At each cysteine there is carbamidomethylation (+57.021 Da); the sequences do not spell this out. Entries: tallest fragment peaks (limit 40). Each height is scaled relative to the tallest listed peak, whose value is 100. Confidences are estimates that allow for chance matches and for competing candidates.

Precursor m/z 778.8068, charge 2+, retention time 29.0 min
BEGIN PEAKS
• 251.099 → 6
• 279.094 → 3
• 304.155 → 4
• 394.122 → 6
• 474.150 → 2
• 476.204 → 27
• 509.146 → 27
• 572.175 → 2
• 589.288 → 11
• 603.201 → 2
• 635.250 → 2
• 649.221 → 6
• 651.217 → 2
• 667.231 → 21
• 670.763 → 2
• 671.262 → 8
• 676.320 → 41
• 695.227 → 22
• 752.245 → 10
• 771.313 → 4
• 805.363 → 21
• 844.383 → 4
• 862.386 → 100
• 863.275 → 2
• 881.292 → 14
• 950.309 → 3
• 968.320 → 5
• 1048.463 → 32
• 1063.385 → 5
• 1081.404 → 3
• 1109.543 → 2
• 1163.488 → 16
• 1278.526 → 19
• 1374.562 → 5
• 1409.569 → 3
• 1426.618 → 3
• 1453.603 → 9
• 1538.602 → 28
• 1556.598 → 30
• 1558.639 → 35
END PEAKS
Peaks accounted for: 251.099 -> a2; 279.094 -> b2; 304.155 -> y2; 394.122 -> b3; 476.204 -> y4; 509.146 -> b4; 589.288 -> y5; 667.231 -> a5; 676.320 -> y6; 695.227 -> b5; 752.245 -> b6; 805.363 -> y7; 844.383 -> y8-18; 862.386 -> y8; 863.275 -> b7-18; 881.292 -> b7; 950.309 -> b8-18; 968.320 -> b8; 1048.463 -> y9; 1063.385 -> b9-18; 1081.404 -> b9; 1163.488 -> y10; 1278.526 -> y11; 1556.598 -> parent
First choice: DYDDWGESIGDER 99%
PTMs: none
Calculated mass: 1555.6063 Da
Bond coverage: 9 of 12
Protein: Glucose-methanol-choline oxidoreductase N-terminal domain-containing protein (PDIGIT_LOCUS3265, A0A9W4U8Q6)
Protein's organism: Periconia digitata
Precursor neutral mass: 1555.599 Da

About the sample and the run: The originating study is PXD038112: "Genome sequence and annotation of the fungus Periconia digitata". This one is from Periconia digitata. Conditions of this sample: strain: Y3 (CNCM I-4278); material: mycelium. Proteolytic enzyme: trypsin. Instrument: timsTOF Pro.